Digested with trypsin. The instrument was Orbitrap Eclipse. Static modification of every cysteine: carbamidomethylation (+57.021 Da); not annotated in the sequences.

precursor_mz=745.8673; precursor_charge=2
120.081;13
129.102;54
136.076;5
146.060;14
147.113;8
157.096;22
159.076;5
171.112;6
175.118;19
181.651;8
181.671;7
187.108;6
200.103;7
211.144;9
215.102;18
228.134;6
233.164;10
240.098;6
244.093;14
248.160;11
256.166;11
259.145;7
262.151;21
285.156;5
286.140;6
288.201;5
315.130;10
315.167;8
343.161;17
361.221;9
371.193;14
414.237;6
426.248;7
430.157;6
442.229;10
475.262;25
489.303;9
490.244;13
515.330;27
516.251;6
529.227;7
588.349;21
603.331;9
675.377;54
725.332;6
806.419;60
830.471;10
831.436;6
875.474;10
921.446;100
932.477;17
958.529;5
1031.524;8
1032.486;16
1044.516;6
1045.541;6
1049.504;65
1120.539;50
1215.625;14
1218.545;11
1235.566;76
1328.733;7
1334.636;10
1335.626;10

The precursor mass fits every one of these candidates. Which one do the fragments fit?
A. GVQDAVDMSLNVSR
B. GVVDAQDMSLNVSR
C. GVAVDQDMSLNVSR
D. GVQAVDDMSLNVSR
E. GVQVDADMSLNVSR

GVVDAQDMSLNVSR, labeled B.

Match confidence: 0.99
Annotation:
175.12 y1
262.15 y2
361.22 y3
475.26 y4
588.35 y5
675.38 y6
806.42 y7
921.45 y8
1049.50 y9
1120.54 y10
1235.57 y11
1334.64 y12
157.10 b2
256.17 b3
371.19 b4
442.23 b5
1032.49 y9-NH3
516.25 y9-H2O^2+
1218.55 y11-NH3
129.10 a2
414.24 a5
187.11 internal-VS
200.10 internal-AQ
215.10 internal-VD
228.13 internal-LN
244.09 internal-QD
286.14 internal-VDA
315.13 internal-DAQ
315.17 internal-SLN
430.16 internal-DAQD